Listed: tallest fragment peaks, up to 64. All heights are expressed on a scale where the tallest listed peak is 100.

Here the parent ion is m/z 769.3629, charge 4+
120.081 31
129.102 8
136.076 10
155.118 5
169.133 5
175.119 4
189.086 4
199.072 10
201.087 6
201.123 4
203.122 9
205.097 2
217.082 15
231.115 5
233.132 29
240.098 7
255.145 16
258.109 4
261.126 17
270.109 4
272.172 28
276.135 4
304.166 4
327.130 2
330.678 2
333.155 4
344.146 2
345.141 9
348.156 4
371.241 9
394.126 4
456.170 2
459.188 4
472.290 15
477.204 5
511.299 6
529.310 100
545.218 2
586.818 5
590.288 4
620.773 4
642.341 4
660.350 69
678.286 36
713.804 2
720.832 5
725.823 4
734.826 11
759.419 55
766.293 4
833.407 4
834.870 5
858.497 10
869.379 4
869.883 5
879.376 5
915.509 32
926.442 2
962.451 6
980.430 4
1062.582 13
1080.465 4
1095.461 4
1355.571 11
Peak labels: 175.119 (y1), 272.172 (y2), 371.241 (y3), 472.290 (y4), 529.310 (y5), 660.350 (y6), 330.678 (y6++), 759.419 (y7), 858.497 (y8), 915.509 (y9), 1062.582 (y10), 261.126 (b2), 348.156 (b3), 477.204 (b4), 590.288 (b5), 833.407 (b7), 962.451 (b8), 620.773 (b10++), 1355.571 (b11), 678.286 (b11++), 734.826 (b12++), 834.870 (b14++), 1080.465 (b18++), 255.145 (y2-NH3), 511.299 (y5-H2O), 642.341 (y6-H2O), 586.818 (y11-H2O++), 459.188 (b4-H2O), 725.823 (b12-H2O++), 869.379 (b15-H2O++), 869.883 (b15-NH3++), 233.132 (a2), 189.086 (internal-SE-CO), 199.072 (internal-SE-H2O), 201.087 (internal-AE), 201.123 (internal-LS), 203.122 (internal-VM-CO), 205.097 (internal-FG), 217.082 (internal-SE), 231.115 (internal-VM), 240.098 (internal-EQ-H2O), 258.109 (internal-EQ), 276.135 (internal-QF), 304.166 (internal-FGV), 327.130 (internal-SEQ-H2O), 333.155 (internal-QFG), 344.146 (internal-DDL), 345.141 (internal-SEQ), 394.126 (internal-YDD), 120.081 (immonium F), 136.076 (immonium Y)
Suggested sequence: M[Oxidation]LSELKDEYDDLAESEQFGVVMGTVPR (prob. 99%)
Elemental formula: C132H208N32O48S2
Monoisotopic mass: 3073.4260 Da
Explained intensity: 93%
Source protein: Protein diaphanous homolog 1 (DIAPH1, O60610)
Position in protein: 906-932
Species: Homo sapiens
Observed mass: 3073.422 Da
Order not shown by the fragments: M1-L2, K6-D7, Y9-D10, A13-E14, S15-Q17

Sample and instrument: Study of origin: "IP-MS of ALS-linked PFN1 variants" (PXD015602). Biological source: Homo sapiens. Protease used: trypsin. Acquisition: HCD on Q Exactive.